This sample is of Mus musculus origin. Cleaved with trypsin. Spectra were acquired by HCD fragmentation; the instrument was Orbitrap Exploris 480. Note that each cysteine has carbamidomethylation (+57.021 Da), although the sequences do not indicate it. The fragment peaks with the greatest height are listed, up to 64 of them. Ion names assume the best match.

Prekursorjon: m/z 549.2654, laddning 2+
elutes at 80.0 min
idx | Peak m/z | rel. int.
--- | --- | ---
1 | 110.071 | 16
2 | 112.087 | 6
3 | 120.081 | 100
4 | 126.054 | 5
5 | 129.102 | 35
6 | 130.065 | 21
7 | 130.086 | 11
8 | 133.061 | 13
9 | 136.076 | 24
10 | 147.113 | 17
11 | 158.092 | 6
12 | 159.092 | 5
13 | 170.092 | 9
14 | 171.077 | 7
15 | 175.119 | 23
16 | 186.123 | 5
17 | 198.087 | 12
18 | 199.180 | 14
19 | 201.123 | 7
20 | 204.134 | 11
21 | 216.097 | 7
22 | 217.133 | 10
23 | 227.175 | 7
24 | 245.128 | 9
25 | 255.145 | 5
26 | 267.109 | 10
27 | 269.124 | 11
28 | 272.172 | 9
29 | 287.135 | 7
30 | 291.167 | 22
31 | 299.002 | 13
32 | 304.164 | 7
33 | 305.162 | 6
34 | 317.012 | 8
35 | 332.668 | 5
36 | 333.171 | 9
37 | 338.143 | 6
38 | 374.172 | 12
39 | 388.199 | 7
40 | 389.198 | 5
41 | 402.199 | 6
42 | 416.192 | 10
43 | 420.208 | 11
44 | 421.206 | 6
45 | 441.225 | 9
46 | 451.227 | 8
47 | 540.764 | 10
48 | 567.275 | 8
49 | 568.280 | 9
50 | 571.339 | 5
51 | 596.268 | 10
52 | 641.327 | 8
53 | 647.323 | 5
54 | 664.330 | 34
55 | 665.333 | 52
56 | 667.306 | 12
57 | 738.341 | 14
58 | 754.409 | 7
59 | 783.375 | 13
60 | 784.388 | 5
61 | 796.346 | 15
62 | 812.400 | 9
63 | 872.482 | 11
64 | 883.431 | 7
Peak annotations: 147.11: y1 | 204.13: y2 | 291.17: y3 | 420.21: y4 | 567.28: y5 | 664.33: y6 | 332.67: y6++ | 216.10: b2 | 287.14: b3 | 129.10: y1-H2O | 130.09: y1-NH3 | 186.12: y2-H2O | 402.20: y4-H2O | 198.09: b2-H2O | 269.12: b3-H2O | 416.19: b4-H2O | 374.17: int. PFE | 120.08: Imm-F
Candidate sequences:
1. QSAFPFESGK | 99%
Modified residues: none; Error: -2.4 ppm; Explained intensity: 40%; From protein: Galectin-3 (Lgals3, P16110); Location: 201-210; Taxon: Mus musculus; Order not fixed by the main ion series: Q1-S2